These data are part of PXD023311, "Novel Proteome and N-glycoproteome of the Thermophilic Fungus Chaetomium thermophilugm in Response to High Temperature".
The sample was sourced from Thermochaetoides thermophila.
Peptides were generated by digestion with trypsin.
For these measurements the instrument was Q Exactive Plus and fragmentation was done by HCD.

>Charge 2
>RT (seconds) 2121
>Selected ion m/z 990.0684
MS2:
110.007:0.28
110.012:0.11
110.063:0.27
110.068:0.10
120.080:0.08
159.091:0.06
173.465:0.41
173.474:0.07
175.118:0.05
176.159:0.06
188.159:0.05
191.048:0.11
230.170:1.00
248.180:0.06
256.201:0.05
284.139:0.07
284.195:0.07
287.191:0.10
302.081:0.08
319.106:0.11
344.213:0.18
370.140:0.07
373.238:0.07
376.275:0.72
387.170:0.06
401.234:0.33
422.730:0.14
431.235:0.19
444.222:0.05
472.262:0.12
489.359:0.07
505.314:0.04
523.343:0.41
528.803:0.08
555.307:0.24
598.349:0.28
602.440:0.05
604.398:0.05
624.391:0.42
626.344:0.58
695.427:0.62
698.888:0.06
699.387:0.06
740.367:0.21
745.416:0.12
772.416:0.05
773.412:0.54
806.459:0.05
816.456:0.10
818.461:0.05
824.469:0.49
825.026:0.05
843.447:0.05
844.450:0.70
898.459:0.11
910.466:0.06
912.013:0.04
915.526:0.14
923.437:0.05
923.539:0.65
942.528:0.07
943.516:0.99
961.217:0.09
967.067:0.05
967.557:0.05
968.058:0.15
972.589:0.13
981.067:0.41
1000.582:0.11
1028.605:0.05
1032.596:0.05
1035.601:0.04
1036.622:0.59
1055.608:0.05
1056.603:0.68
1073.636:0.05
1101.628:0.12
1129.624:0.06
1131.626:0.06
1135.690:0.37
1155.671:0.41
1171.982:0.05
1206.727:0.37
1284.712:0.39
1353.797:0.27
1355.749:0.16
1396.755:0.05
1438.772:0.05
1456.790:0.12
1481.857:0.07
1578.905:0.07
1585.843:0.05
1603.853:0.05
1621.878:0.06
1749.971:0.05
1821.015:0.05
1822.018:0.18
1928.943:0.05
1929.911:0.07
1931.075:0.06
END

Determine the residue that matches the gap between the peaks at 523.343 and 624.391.
It works out to 101.048, which fits threonine (T) (residue mass 101.048).

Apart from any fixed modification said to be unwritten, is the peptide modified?
Yes, modified as follows: a TMT 6/10/11-plex tag on the N-terminus and a TMT 6/10/11-plex tag on K16.

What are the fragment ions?
376.275 y1 +K[+229.1629]
523.343 y2 +F
624.391 y3 +T
695.427 y4 +A
824.469 y5 +E
923.539 y6 +V
1036.622 y7 +I
1135.690 y8 +V
1206.727 y9 +A
1353.797 y10 +F
1481.857 y12 +GA
1578.905 y13 +P
818.461 y14^2+ +G
287.191 b1 +[+229.1629]-G
344.213 b2 +G
401.234 b3 +G
555.307 b5 +PG
626.344 b6 +A
773.412 b7 +F
844.450 b8 +A
943.516 b9 +V
1056.603 b10 +I
1155.671 b11 +V
1284.712 b12 +E
1355.749 b13 +A
1456.790 b14 +T
1603.853 b15 +F
806.459 y5-H2O
1585.843 b15-H2O
373.238 a3
598.349 a6
745.416 a7
816.456 a8
915.526 a9
1028.605 a10
981.067 precursor-H2O^2+
284.195 internal AVI
444.222 internal PGAFA
120.080 imm(F)
230.170 whole tag

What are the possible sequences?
{"[+229.1629]-GGGPGAFAVIVEATFK[+229.1629]": "99%"}

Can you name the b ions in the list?
b1, b2, b3, b5, b6, b7, b8, b9, b10, b11, b12, b13, b14 and b15.

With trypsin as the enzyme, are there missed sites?
None.

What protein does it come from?
FAD-binding PCMH-type domain-containing protein (CTHT_0069200, G0SH96, Chaetomium thermophilum), residues 306 to 321.

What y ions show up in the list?
y1, y2, y3, y4, y5, y6, y7, y8, y9, y10, y12, y13 and y14.